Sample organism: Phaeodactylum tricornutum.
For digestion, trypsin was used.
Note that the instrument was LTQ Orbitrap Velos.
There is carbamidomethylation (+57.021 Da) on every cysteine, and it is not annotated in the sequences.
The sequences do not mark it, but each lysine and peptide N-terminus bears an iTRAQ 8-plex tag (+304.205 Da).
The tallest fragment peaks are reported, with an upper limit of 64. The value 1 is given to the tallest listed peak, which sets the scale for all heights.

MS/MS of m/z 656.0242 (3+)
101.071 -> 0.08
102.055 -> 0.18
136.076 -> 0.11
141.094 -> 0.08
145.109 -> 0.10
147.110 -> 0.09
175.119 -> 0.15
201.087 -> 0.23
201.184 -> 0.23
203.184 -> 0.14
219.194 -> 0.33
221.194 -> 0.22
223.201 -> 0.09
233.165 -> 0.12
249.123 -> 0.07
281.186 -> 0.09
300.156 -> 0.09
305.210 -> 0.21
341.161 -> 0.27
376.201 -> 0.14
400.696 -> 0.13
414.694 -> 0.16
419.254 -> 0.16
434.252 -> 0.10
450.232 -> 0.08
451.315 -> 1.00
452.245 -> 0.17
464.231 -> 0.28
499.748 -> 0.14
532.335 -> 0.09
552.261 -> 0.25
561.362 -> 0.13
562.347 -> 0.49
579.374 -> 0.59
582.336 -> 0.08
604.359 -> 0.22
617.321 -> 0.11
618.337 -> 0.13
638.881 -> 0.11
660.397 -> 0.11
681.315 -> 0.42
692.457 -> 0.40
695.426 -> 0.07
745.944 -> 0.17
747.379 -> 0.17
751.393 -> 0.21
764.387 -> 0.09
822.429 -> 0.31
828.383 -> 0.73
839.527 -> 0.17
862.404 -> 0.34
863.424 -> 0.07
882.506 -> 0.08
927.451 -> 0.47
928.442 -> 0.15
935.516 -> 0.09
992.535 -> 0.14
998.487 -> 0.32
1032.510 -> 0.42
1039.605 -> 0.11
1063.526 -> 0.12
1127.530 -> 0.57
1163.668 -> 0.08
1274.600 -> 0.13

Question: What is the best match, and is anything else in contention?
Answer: M[Oxidation]NDFVAEFLQK (almost certain)

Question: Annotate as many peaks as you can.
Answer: {"immonium Q": 101.07, "immonium E": 102.06, "internal AE": 201.09, "internal VAE": 300.16, "whole tag": 305.21, "y(1)": 451.32, "b(1)": 452.25, "y(2)-H2O": 561.36, "y(2)-NH3": 562.35, "y(2)": 579.37, "b(3)-CH4SO": 617.32, "b(3)": 681.32, "y(3)": 692.46, "b(4)-CH4SO": 764.39, "b(4)": 828.38, "y(4)": 839.53, "b(5)": 927.45, "b(6)": 998.49, "y(6)": 1039.61, "b(7)-CH4SO": 1063.53, "b(7)": 1127.53, "b(8)": 1274.60}